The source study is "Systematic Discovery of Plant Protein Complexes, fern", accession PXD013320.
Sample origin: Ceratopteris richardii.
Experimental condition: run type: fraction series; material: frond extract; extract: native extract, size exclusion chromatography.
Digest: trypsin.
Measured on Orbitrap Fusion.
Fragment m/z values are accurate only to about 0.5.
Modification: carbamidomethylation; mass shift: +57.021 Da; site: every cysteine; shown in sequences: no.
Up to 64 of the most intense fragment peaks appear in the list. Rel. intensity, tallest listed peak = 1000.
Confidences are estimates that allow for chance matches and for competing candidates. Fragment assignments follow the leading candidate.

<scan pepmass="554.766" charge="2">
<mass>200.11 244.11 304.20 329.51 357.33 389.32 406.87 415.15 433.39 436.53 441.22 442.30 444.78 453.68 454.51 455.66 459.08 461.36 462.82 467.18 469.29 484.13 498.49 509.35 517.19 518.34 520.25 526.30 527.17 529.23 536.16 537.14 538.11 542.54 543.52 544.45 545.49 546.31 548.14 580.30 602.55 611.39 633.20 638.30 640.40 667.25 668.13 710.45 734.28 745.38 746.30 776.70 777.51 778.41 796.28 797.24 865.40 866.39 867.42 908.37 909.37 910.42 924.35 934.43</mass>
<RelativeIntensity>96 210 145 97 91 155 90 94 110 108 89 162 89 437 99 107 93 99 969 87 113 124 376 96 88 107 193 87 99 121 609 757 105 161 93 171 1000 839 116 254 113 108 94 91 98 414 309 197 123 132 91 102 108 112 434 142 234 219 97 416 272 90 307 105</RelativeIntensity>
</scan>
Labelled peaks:
prec-H2O++ 545.49
y7++ 462.82
y6+ 796.28
y5+ 667.25
y8++ 498.49
y7+ 924.35
y4+ 580.30
b4+ 442.30
y2+ 304.20
y6+ 13C 797.24
b5+ 529.23
b8+ 934.43
y3-H2O+ 415.15
Candidates, best first:
1) IAQESFEER - confident
Mods: none | Monoisotopic mass: 1107.5197 Da | Share of listed intensity explained: 34%